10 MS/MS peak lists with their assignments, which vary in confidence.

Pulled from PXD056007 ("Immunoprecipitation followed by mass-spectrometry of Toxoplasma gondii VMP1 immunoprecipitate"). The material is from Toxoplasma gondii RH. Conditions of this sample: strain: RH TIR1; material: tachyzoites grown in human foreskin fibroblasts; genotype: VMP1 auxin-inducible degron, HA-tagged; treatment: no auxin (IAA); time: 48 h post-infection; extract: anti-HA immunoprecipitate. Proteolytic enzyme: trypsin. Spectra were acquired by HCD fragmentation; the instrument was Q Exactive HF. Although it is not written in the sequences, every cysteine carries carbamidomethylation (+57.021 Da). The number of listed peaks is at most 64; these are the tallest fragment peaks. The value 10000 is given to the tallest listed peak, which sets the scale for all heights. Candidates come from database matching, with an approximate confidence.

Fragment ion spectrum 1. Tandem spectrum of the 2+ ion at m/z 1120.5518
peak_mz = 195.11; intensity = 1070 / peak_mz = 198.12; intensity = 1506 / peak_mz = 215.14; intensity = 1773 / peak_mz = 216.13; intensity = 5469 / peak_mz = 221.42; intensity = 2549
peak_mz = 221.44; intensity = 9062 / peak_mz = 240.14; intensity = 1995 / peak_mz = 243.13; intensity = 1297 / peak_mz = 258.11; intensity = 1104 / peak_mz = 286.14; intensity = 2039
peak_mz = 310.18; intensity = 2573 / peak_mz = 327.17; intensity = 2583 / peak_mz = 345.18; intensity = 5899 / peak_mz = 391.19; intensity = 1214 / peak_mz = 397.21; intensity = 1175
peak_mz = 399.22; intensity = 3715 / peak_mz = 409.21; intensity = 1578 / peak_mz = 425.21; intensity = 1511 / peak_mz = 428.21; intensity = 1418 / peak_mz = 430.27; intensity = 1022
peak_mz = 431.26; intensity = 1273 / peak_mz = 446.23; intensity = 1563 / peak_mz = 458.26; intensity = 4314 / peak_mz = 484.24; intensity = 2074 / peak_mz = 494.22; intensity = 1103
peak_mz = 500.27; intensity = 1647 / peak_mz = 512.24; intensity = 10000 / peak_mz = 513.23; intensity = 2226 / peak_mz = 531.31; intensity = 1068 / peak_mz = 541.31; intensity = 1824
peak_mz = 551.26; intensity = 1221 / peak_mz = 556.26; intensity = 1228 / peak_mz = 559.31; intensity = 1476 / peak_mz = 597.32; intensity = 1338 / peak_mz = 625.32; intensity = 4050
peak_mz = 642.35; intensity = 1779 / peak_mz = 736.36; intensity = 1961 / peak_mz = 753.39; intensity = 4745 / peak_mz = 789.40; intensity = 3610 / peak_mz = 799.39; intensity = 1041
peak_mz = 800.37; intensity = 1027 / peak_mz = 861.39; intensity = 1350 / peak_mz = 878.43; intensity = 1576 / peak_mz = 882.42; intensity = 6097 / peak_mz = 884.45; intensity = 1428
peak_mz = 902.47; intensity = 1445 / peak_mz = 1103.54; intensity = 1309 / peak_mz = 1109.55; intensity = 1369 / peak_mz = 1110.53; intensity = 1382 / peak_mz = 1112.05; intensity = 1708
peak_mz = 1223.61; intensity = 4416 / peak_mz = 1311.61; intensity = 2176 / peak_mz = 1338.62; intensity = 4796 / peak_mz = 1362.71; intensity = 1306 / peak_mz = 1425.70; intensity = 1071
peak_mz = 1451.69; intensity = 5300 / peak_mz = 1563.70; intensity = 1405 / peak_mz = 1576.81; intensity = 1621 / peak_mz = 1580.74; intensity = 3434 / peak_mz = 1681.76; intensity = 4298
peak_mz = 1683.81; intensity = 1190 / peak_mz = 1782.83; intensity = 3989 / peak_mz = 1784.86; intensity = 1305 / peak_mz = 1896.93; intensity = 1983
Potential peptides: {"SKELTTEIDNNIEQIS(+27.99)SYK": "55%", "SKELTTEIDNNIEQISS(+27.99)YK": "35%"}
These differ only in where the modification sits.
Source protein: Keratin, type I cytoskeletal 10 (KRT10, P13645); Residues: 344-362
Peak labels (top candidate): 512.24 -> y_4, 882.42 -> y_7, 345.18 -> b_3, 216.13 -> b_2, 1451.69 -> y_12, 1338.62 -> y_11, 753.39 -> y_6, 1223.61 -> y_10, 458.26 -> b_4, 625.32 -> y_5, 1782.83 -> y_15, 789.40 -> b_7, 1580.74 -> y_13, 327.17 -> b_3-H2O, 310.18 -> y_2, 736.36 -> y_6-NH3, 541.31 -> b_5-H2O, 642.35 -> b_6-H2O, 215.14 -> int. LT, 1112.05 -> precursor-NH3++, 198.12 -> b_2-H2O, 559.31 -> b_5, 902.47 -> b_8, 1563.70 -> y_13-NH3, 1109.55 -> y_9, 243.13 -> int. EL, 397.21 -> y_3, 258.11 -> int. EQ, 494.22 -> y_4-H2O, 531.31 -> a_5, 799.39 -> b_14-H2O++, 430.27 -> a_4

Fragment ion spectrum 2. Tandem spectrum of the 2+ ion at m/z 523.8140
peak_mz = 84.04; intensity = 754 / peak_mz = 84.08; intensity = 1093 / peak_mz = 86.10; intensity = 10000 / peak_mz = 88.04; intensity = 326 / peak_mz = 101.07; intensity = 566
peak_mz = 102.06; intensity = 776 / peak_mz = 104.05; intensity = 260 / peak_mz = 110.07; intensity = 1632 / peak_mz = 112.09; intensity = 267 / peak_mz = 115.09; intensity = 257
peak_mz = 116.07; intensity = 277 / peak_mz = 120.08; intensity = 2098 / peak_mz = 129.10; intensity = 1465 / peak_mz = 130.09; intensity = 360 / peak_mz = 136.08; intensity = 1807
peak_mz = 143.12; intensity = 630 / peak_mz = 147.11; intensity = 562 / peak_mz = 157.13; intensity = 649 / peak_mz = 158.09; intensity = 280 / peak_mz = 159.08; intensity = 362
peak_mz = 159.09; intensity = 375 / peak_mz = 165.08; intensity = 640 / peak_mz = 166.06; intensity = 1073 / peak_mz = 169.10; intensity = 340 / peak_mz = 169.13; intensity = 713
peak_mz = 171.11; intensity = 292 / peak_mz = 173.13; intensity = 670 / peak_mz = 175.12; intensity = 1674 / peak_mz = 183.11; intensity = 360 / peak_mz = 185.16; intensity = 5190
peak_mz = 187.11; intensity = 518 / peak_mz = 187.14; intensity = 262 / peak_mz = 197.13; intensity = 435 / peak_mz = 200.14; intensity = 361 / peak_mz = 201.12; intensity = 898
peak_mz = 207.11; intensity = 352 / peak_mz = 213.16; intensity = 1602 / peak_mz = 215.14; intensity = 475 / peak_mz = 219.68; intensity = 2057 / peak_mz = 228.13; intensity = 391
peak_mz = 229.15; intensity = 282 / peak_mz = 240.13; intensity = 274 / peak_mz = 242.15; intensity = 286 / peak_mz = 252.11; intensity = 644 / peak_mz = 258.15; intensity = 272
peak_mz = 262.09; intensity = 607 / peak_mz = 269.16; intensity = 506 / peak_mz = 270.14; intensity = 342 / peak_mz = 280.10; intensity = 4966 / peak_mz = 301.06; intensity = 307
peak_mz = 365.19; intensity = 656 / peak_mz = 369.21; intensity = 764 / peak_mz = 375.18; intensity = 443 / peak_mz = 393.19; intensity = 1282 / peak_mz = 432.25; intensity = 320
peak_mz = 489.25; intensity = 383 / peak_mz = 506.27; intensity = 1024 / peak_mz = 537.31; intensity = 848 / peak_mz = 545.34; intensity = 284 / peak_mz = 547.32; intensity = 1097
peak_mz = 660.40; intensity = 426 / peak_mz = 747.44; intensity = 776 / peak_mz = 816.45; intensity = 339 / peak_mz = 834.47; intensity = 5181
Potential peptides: {"VISSLTASLR": "99%"}
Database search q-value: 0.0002; Source protein: Tubulin alpha chain (P10873); Residues: 234-243
Peak labels: 86.10 -> imm L/I, 185.16 -> a_2, 834.47 -> y_8, 175.12 -> y_1, 213.16 -> b_2, 547.32 -> y_5, 201.12 -> int. IS, 747.44 -> y_7, 369.21 -> b_4-H2O, 173.13 -> int. IS-CO, 215.14 -> int. LT, 197.13 -> int. LT-H2O, 660.40 -> y_6, 159.08 -> int. AS, 183.11 -> int. IS-H2O, 158.09 -> y_1-NH3, 112.09 -> imm R-NH3, 187.14 -> int. LT-CO

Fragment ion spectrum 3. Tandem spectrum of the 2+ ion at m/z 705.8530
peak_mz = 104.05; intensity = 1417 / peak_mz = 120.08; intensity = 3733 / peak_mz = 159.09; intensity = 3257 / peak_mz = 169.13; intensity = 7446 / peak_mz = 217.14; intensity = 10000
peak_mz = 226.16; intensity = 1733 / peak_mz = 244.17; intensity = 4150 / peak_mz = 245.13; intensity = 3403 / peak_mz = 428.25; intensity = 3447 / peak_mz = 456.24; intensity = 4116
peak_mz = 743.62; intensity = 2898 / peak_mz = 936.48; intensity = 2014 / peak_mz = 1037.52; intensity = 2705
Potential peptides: {"IMETFSVFPS(+27.99)PK": "25%", "IMETFS(+27.99)VFPSPK": "10%"}
These differ only in where the modification sits.
Peak labels (top candidate): 217.14 -> a_2, 244.17 -> y_2, 456.24 -> y_4, 120.08 -> imm F, 245.13 -> b_2, 1037.52 -> y_9, 936.48 -> y_8, 226.16 -> y_2-H2O, 104.05 -> imm M

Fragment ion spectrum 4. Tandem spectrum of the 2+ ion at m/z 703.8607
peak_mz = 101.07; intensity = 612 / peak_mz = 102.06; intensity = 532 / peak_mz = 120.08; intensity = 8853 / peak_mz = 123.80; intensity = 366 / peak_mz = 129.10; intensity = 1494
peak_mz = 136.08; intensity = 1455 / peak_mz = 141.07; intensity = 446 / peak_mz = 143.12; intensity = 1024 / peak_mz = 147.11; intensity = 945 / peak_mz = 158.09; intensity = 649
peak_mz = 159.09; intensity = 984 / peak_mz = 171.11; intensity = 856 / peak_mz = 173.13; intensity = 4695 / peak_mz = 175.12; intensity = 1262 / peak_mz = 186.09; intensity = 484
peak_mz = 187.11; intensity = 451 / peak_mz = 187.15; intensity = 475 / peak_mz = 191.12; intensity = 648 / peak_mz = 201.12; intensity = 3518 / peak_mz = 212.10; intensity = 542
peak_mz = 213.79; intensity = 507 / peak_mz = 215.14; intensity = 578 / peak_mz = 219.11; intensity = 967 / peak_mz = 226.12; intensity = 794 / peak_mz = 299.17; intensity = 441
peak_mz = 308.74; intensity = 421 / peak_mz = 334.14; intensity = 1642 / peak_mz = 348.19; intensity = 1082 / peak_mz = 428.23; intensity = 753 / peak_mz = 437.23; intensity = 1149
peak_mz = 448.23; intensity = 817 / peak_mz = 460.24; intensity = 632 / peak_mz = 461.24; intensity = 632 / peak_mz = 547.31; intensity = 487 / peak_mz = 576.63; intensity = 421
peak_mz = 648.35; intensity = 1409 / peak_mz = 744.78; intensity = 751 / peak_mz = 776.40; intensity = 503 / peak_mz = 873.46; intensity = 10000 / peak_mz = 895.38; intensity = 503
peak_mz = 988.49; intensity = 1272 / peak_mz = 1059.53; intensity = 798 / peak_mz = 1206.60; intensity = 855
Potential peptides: {"SLFADPQTVICR": "99%"}
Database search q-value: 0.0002; Source protein: Rhoptry kinase family protein ROP39 (BN1205_072800, V4Z9F7); Residues: 443-454
Peak labels: 873.46 -> y_7, 120.08 -> imm F, 173.13 -> a_2, 201.12 -> b_2, 334.14 -> int. FAD, 648.35 -> y_5, 988.49 -> y_8, 175.12 -> y_1, 437.23 -> y_7++, 348.19 -> b_3, 219.11 -> int. FA, 1206.60 -> y_10, 448.23 -> y_3, 1059.53 -> y_9, 226.12 -> int. PQ, 428.23 -> y_7-H2O++, 158.09 -> y_1-NH3, 191.12 -> int. FA-CO, 101.07 -> imm Q

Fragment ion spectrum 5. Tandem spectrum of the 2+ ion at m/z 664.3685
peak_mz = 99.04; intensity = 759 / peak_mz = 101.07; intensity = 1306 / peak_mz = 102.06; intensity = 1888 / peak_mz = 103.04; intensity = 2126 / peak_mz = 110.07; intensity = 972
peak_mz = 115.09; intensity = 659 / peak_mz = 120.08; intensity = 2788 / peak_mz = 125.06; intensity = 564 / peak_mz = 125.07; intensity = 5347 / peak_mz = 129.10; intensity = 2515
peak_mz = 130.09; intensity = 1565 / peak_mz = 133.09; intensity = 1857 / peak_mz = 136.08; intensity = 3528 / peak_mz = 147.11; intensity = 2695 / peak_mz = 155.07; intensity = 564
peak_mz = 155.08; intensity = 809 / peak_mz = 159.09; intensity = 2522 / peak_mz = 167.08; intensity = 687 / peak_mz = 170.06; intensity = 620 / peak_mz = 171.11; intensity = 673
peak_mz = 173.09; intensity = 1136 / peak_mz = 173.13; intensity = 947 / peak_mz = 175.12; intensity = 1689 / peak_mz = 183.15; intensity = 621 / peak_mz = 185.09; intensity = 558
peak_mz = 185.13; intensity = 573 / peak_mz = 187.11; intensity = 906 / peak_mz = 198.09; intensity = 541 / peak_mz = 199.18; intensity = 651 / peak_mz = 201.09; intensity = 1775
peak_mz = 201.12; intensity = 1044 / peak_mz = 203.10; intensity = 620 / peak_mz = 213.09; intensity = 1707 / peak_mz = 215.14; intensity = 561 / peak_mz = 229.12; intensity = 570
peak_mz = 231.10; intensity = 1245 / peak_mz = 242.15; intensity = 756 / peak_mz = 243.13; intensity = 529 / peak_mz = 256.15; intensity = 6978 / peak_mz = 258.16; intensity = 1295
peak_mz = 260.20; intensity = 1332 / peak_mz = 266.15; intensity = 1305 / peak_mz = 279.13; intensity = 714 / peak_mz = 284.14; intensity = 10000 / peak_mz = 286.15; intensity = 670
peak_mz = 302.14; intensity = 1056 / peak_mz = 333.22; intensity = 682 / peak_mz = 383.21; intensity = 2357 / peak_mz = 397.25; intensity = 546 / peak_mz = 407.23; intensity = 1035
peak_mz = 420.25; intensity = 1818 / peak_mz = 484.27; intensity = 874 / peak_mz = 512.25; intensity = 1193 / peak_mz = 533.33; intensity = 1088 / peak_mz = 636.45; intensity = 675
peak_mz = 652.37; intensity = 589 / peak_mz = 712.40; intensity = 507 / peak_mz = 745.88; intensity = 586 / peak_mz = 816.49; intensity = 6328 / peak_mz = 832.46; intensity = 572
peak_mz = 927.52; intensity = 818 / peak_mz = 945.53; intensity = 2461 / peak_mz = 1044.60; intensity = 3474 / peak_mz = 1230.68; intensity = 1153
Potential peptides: {"PWVEPSVLSSVK": "99%"}
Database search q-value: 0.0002; Source protein: non-specific serine/threonine protein kinase (BN1205_013410, A0A0F7UR53); Residues: 303-314
Peak labels: 284.14 -> b_2, 256.15 -> a_2, 816.49 -> y_8, 1044.60 -> y_10, 147.11 -> y_1, 159.09 -> imm W, 129.10 -> y_1-H2O, 945.53 -> y_9, 383.21 -> b_3, 102.06 -> imm E, 420.25 -> y_4, 130.09 -> y_1-NH3, 258.16 -> int. WV-CO, 512.25 -> b_4, 1230.68 -> y_11, 533.33 -> y_5, 201.12 -> int. LS, 173.13 -> int. LS-CO, 187.11 -> int. SV, 927.52 -> y_9-H2O, 167.08 -> int. PS-H2O, 333.22 -> y_3, 286.15 -> int. WV, 229.12 -> int. VE, 185.09 -> int. PS, 397.25 -> int. PSVL

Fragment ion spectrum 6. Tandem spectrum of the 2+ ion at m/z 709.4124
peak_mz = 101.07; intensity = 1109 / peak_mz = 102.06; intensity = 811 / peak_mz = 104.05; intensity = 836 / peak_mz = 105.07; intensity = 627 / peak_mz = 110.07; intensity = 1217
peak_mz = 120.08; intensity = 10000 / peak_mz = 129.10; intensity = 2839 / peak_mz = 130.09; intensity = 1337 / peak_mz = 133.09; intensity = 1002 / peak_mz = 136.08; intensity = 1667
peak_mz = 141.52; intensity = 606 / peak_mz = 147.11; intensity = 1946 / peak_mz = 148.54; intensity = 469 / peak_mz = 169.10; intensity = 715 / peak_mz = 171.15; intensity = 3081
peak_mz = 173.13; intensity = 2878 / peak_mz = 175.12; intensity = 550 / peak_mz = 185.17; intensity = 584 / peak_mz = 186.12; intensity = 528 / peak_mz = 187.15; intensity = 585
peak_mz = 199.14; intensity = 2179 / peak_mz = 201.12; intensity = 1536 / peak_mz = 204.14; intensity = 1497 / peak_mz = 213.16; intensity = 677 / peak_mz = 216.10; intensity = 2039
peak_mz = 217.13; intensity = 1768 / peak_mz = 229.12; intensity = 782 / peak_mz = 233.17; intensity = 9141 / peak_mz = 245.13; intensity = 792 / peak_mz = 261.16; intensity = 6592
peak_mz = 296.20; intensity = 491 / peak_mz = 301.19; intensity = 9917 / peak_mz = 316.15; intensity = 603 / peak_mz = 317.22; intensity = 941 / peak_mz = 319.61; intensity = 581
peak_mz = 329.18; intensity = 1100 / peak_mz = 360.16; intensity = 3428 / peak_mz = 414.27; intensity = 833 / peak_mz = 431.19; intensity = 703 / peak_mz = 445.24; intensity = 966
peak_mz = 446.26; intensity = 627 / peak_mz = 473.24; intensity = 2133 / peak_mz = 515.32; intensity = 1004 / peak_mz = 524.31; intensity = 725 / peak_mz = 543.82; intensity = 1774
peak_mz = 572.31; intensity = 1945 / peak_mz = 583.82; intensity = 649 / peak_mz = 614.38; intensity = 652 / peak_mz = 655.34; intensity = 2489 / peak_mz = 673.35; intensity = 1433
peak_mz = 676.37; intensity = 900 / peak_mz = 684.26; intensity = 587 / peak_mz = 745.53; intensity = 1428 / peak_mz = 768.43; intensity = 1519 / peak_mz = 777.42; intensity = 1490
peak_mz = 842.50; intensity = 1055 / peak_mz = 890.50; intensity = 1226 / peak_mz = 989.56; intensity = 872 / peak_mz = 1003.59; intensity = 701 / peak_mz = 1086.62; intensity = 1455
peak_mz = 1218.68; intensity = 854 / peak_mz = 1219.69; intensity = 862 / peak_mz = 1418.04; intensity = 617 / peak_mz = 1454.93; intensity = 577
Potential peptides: {"FLAPFDLVTIPGK": "99%"}
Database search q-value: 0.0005
Peak labels: 120.08 -> imm F, 301.19 -> y_3, 233.17 -> a_2, 261.16 -> b_2, 360.16 -> int. PFD, 173.13 -> int. VT-CO, 129.10 -> y_1-H2O, 473.24 -> int. PFDL, 147.11 -> y_1, 572.31 -> int. PFDLV, 543.82 -> y_10++, 217.13 -> int. PF-CO, 201.12 -> int. VT, 204.14 -> y_2, 1086.62 -> y_10, 673.35 -> int. PFDLVT, 130.09 -> y_1-NH3, 842.50 -> y_8, 515.32 -> y_5, 414.27 -> y_4, 245.13 -> int. PF, 229.12 -> int. DL, 169.10 -> int. AP, 431.19 -> int. APFD, 213.16 -> int. LV, 185.17 -> int. LV-CO, 186.12 -> y_2-H2O

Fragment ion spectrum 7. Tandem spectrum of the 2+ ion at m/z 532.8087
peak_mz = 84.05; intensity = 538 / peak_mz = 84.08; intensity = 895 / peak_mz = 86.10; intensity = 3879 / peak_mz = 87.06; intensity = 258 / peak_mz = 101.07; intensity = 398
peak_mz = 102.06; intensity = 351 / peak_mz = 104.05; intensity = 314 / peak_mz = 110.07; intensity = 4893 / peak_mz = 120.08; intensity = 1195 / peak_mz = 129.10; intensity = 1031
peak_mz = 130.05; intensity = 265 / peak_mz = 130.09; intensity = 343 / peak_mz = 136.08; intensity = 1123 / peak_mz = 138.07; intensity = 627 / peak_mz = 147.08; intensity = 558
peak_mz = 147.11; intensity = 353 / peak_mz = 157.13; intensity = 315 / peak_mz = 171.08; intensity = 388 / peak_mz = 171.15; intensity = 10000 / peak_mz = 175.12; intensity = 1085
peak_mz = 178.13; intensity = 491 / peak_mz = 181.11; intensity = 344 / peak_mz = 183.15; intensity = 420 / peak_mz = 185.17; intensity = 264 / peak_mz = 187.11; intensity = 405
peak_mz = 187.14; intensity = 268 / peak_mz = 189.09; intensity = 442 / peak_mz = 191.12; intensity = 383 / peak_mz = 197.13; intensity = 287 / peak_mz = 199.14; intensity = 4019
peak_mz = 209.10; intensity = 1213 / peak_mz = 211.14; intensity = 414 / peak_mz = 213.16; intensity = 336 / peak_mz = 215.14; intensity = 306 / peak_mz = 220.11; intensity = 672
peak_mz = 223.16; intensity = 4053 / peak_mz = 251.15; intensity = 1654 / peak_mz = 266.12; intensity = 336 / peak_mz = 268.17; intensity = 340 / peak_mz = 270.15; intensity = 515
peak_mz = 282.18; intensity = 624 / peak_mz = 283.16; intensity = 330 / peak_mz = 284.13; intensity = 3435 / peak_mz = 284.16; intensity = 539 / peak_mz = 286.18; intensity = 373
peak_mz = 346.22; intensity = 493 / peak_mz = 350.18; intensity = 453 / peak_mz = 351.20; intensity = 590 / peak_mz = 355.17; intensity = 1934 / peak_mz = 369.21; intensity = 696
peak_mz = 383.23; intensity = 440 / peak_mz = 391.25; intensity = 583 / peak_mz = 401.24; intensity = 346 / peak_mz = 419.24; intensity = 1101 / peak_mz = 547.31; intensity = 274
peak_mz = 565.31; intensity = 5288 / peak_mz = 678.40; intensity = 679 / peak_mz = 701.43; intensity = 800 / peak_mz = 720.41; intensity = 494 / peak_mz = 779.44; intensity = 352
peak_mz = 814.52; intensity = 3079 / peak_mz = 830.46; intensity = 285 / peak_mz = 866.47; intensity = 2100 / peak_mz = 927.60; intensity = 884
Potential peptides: unknown

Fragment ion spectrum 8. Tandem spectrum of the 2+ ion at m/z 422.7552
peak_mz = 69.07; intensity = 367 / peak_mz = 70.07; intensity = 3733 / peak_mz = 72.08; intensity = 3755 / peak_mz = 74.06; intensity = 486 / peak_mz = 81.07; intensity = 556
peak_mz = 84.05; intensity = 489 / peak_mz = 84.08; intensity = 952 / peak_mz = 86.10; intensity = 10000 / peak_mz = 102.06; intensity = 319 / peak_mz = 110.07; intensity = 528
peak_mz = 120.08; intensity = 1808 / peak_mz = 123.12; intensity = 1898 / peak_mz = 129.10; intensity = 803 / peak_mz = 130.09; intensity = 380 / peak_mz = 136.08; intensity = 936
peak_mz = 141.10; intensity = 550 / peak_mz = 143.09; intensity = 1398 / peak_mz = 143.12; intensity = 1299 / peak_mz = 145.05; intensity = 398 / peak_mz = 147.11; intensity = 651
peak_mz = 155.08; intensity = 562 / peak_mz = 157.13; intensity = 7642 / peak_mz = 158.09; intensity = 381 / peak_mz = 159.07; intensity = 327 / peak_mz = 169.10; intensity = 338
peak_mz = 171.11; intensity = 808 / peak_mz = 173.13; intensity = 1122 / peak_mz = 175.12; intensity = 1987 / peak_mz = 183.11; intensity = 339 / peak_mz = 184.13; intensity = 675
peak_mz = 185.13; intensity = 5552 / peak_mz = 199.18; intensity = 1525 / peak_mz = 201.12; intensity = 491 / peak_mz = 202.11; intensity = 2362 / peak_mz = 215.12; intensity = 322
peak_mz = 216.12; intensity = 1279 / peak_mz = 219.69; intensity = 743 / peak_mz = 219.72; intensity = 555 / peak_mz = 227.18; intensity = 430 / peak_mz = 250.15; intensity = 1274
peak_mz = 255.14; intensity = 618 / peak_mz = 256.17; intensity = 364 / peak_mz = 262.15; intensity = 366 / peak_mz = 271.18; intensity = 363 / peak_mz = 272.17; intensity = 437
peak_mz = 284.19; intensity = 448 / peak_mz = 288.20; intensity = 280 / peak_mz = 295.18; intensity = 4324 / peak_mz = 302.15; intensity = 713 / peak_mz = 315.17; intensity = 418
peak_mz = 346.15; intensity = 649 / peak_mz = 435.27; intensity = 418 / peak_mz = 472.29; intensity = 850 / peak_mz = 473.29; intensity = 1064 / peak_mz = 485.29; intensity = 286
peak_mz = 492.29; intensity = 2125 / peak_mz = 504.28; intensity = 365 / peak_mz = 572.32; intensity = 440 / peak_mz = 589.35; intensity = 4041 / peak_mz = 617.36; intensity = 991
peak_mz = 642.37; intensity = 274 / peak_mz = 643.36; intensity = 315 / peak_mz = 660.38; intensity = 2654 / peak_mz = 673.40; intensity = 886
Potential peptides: {"AIAPGFIR": "99%"}
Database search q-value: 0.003; Source protein: 3-oxoacyl-[acyl-carrier-protein] reductase (BN1205_006670, B6KU18); Residues: 308-315
Peak labels: 86.10 -> imm L/I, 157.13 -> a_2, 185.13 -> b_2, 295.18 -> y_5++, 589.35 -> y_5, 70.07 -> imm P, 660.38 -> y_6, 492.29 -> y_4, 175.12 -> y_1, 120.08 -> imm F, 302.15 -> int. PGF, 155.08 -> int. PG, 141.10 -> int. AP-CO, 572.32 -> y_5-NH3, 435.27 -> y_3, 158.09 -> y_1-NH3, 271.18 -> y_2-NH3, 169.10 -> int. AP, 643.36 -> y_6-NH3, 288.20 -> y_2

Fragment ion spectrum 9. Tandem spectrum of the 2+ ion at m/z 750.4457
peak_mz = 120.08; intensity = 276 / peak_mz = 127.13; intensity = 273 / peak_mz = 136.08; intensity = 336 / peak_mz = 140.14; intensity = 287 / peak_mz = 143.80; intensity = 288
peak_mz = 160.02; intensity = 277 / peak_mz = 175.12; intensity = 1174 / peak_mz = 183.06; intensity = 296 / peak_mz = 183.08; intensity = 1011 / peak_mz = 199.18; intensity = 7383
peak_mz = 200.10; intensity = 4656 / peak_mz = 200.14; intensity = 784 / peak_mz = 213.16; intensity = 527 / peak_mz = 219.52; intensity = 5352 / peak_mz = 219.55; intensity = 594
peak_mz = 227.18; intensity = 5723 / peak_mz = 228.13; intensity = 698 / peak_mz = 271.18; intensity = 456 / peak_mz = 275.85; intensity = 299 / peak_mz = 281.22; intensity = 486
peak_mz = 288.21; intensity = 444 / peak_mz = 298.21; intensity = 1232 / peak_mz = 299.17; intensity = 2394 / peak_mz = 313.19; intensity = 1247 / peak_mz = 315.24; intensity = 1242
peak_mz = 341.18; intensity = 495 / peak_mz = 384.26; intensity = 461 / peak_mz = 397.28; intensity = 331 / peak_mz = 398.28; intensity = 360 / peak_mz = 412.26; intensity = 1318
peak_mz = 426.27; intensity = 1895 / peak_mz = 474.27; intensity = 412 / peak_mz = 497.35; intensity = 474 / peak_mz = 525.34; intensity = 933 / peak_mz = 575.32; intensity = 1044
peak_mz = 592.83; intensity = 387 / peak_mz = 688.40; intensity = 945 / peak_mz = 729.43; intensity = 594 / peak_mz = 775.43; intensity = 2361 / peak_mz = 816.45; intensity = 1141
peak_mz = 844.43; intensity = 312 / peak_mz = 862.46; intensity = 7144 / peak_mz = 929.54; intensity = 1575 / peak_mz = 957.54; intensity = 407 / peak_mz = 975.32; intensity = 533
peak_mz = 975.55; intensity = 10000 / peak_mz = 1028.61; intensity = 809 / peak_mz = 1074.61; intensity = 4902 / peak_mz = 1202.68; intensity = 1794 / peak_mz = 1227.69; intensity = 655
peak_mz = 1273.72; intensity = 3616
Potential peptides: {"LIAQVISSLTAS(+27.99)LR": "80%", "LIAQVISSLT(+27.99)ASLR": "5%"}
These differ only in where the modification sits.
Source protein: Tubulin alpha chain (P10873); Residues: 230-243
Peak labels (top candidate): 975.55 -> y_9, 199.18 -> a_2, 862.46 -> y_8, 227.18 -> b_2, 1074.61 -> y_10, 200.10 -> int. AQ, 1273.72 -> y_12, 299.17 -> int. AQV, 775.43 -> y_7, 426.27 -> b_4, 1202.68 -> y_11, 412.26 -> int. IAQV, 313.19 -> int. IAQ, 298.21 -> b_3, 175.12 -> y_1, 575.32 -> y_5, 688.40 -> y_6, 525.34 -> b_5, 200.14 -> int. QV-CO, 228.13 -> int. QV, 213.16 -> int. VI, 497.35 -> a_5, 271.18 -> y_2-NH3, 288.21 -> y_2, 474.27 -> y_4, 957.54 -> y_9-H2O, 592.83 -> y_11-H2O++, 398.28 -> a_4

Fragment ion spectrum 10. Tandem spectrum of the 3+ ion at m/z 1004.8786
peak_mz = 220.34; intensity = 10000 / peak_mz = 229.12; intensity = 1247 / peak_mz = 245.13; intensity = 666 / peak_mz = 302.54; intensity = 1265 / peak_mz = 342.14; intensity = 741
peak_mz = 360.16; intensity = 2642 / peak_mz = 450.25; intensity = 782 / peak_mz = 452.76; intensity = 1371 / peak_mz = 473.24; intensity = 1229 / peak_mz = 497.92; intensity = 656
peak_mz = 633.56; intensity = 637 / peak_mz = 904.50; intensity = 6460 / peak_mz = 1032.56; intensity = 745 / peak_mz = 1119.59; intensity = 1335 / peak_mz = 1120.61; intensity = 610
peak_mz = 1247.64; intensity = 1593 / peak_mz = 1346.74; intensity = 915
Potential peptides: {"EVMLLPLIDGSALNSLVQSQPPFLFQR": "90%"}
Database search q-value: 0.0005
Peak labels: 904.50 -> y_7, 360.16 -> b_3, 1247.64 -> y_10, 452.76 -> y_7++, 1119.59 -> y_9, 229.12 -> b_2, 473.24 -> b_4, 1346.74 -> y_11, 450.25 -> y_3, 1032.56 -> y_8, 342.14 -> b_3-H2O, 245.13 -> int. ML